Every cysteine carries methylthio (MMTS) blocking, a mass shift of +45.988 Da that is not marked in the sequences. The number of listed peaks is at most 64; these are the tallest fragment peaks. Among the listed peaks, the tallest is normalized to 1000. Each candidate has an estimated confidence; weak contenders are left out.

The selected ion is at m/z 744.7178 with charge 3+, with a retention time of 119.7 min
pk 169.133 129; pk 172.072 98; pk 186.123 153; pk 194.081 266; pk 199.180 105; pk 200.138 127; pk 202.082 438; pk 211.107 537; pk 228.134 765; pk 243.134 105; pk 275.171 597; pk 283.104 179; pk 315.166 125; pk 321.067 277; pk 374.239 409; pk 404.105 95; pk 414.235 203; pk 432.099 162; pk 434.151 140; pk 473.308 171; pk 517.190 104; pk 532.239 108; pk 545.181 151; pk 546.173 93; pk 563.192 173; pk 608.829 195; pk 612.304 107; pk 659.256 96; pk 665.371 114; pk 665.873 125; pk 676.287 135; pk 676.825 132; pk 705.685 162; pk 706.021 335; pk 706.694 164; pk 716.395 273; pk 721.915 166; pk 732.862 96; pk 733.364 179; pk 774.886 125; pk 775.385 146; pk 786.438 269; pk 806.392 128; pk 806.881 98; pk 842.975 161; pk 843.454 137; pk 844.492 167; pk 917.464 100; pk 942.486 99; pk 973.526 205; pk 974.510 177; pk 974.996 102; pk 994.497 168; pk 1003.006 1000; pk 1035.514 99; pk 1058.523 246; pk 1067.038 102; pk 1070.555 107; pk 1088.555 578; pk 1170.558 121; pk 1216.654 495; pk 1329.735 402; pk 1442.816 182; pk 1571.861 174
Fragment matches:
  275.171 y3
  374.239 y4
  473.308 y5
  716.395 y7
  844.492 y8
  973.526 y9
  1088.555 y10
  1216.654 y11
  608.829 y11^2
  1329.735 y12
  665.371 y12^2
  1442.816 y13
  721.915 y13^2
  1571.861 y14
  786.438 y14^2
  842.975 y15^2
  1003.006 y18^2
  1067.038 y19^2
  228.134 b2
  414.235 y8-17^2
  1070.555 y10-18
  994.497 y18-17^2
  1058.523 y19-17^2
  211.107 b2-17
  200.138 a2
  172.072 int. GN
  243.134 int. IE
  321.067 int. GNC
  434.151 int. GNCI
  665.873 y12^2 13C
Suggested sequence: VQGNCIEILKDEKNEVVGAK
P(correct): 0.99
Formula: C94H162N26O32S2
Theoretical neutral mass: 2231.1290 Da
Precursor error: +1.2 ppm
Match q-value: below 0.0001
Species: Saccharomyces cerevisiae
Neutral mass: 2231.132 Da

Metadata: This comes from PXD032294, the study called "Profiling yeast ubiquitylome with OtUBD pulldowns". The sample was obtained from Saccharomyces cerevisiae. Recorded for this sample: material: whole cell lysate, affinity pulldown eluate; medium: YPD; time: mid-exponential phase. The proteins were cleaved with trypsin. The instrument was Q Exactive.